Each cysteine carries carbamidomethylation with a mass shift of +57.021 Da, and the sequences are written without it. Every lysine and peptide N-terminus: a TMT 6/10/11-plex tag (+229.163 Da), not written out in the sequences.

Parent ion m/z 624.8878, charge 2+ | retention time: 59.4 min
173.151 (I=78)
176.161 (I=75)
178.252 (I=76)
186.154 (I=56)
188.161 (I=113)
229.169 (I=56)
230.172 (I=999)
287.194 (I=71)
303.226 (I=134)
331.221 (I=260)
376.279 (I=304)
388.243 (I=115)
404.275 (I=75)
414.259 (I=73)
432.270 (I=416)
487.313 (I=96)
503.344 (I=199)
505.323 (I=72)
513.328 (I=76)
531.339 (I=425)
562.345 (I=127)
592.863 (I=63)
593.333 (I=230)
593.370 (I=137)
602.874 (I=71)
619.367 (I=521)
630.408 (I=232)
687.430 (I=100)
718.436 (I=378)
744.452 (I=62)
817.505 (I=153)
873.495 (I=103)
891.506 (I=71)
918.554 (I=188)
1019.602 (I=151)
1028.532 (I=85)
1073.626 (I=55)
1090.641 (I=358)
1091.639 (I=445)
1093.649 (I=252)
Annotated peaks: 230.17 cleaved tag, 303.23 a1, 331.22 b1, 376.28 y1, 404.28 a2, 414.26 b2-H2O, 432.27 b2, 487.31 y2-H2O, 503.34 a3, 505.32 y2, 513.33 b3-H2O, 531.34 b3, 562.35 y3, 619.37 y4, 630.41 b4, 687.43 b5, 718.44 y5, 744.45 b6, 817.51 y6, 873.50 b7, 918.55 y7
Proposed sequence: TTVVGGEK
Match confidence: very strong
Not ruled out: none found
Modifications: only the fixed ones | Precursor error: +9.6 ppm | Bond coverage: 7 of 7 | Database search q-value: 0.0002 | Source protein: N-acetylmuramoyl-L-alanine amidase (Dhaf_4484, B8FWI7) | Residues: 218-225

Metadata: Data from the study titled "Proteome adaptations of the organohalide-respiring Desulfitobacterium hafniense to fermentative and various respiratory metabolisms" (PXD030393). Sample origin: Desulfitobacterium hafniense DCB-2. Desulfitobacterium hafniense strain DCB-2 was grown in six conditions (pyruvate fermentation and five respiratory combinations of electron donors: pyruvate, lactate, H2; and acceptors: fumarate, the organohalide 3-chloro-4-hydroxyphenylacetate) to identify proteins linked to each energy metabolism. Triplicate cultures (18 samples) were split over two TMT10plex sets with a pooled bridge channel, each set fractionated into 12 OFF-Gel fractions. Sample conditions: strain: DCB-2; material: cells; extract: OFF-Gel peptide fraction; fraction: 07. Protein cleavage by trypsin. Fragmentation was carried out by HCD, with Orbitrap Fusion Lumos as the instrument.